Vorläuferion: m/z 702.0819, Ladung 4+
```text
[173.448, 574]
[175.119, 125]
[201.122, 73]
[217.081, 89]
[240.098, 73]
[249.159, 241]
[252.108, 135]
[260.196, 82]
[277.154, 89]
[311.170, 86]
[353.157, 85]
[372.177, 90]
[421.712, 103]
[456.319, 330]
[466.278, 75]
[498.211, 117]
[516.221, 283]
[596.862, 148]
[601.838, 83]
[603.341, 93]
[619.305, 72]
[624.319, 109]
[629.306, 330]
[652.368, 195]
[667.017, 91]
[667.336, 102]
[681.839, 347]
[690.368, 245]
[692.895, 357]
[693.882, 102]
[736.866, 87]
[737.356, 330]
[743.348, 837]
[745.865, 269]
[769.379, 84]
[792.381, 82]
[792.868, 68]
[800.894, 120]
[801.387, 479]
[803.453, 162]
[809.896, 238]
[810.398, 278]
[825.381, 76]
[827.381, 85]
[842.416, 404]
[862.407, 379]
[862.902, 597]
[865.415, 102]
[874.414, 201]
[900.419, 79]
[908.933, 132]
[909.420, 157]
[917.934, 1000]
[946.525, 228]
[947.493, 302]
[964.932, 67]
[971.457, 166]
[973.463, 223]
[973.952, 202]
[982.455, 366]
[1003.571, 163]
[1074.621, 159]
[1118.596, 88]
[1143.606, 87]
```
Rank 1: NHTYINVESEQQDEDSILSHYKR
Est. probability: 99%
PTMs: none
Monoisotopic mass: 2804.3002 Da
Precursor mass error: -0.6 ppm
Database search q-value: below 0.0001
Protein: Alpha,alpha-phosphotrehalase (treC, A0ABV1D0W0)
Location: 435-457
Residues the ladder does not order: N1-H2, S16-I17, Y21-K22
Peak annotations:
175.119  y1
201.122  int(SI)
217.081  int(ES)
249.159  int(YI-28)
252.108  b2
277.154  int(YI)
353.157  b3
372.177  b6(2+)
421.712  b7(2+)
466.278  y3
498.211  b4-18
516.221  b4
603.341  y4
624.319  y10(2+)
629.306  b5
681.839  y11(2+)
690.368  y5
736.866  y12-18(2+)
737.356  y12-17(2+)
743.348  b6
745.865  y12(2+)
800.894  y13-18(2+)
801.387  y13-17(2+)
803.453  y6
809.896  y13(2+)
810.398  y13(2+) 13C
842.416  b7
865.415  y14-18(2+)
874.414  y14(2+)
908.933  y15-18(2+)
909.420  y15-17(2+)
917.934  y15(2+)
971.457  b8
982.455  y16(2+)
1003.571  y8
1118.596  y9

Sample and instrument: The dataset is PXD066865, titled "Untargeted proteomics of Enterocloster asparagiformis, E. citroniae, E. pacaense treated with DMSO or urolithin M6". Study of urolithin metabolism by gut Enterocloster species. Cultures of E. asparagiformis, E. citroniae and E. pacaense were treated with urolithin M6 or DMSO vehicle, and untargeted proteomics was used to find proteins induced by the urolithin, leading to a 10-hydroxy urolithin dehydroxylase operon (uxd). Recorded for this sample: material: cell lysate; treatment: vehicle (DMSO); time: 4 h. Peptides were generated by digestion with trypsin. Spectra from Orbitrap Fusion.